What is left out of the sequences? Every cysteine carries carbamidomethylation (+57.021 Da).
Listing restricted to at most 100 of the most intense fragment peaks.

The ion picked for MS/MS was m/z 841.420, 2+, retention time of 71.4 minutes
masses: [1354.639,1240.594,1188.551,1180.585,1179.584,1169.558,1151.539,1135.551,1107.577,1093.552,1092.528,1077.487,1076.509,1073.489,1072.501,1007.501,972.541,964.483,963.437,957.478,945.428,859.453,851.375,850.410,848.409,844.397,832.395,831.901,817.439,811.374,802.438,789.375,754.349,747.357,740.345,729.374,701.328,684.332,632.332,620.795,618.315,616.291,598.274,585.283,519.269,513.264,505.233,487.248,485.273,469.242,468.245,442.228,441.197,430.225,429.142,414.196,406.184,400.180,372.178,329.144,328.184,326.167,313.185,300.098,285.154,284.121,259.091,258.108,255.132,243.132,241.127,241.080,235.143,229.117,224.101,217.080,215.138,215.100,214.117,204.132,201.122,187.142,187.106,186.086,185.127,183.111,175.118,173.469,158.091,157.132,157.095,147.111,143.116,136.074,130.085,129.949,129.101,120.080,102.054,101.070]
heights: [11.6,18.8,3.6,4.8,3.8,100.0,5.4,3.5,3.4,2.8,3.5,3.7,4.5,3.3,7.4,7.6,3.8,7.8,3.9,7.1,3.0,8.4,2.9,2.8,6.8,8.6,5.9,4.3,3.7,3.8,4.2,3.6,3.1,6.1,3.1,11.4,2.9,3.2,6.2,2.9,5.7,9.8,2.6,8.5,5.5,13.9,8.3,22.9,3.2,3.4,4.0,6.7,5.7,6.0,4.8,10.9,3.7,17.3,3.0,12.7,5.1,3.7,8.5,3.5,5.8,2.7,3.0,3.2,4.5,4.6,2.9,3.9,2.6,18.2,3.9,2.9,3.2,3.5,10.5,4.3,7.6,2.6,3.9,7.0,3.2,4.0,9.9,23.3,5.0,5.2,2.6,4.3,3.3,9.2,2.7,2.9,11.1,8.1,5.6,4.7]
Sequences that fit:
1. IDVNAPDLDIEGPEGK (0.50)
2. IDVNAPDLDLEGPEGK (0.50)
Interpreted peaks (first sequence):
147.111,y1
204.132,y2
430.225,y4
487.248,y5
616.291,y6
729.374,y7
844.397,y8
957.478,y9
1072.501,y10
1169.558,y11
585.283,y11 2+
1240.594,y12
620.795,y12 2+
1354.639,y13
229.117,b2
328.184,b3
442.228,b4
513.264,b5
129.101,y1-H2O
130.085,y1-NH3
187.106,y2-NH3
469.242,y5-H2O
598.274,y6-H2O
1151.539,y11-H2O
201.122,a2
158.091,internal-NA-CO
186.086,internal-NA
214.117,internal-VN
215.100,internal-DV
215.138,internal-IE-CO
243.132,internal-IE
284.121,internal-APD
285.154,internal-VNA
326.167,internal-PDL
329.144,internal-DVN
400.180,internal-DVNA
441.197,internal-PDLD
102.054,imm(E)

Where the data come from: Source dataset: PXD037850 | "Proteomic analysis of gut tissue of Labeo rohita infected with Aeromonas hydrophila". This sample is of Labeo rohita origin. Sample conditions: material: intestine tissue; treatment: vehicle (PBS injection); time: 48 hours post infection. Digestion of the proteins employed trypsin. MS instrument: Orbitrap Fusion | fragmentation: HCD.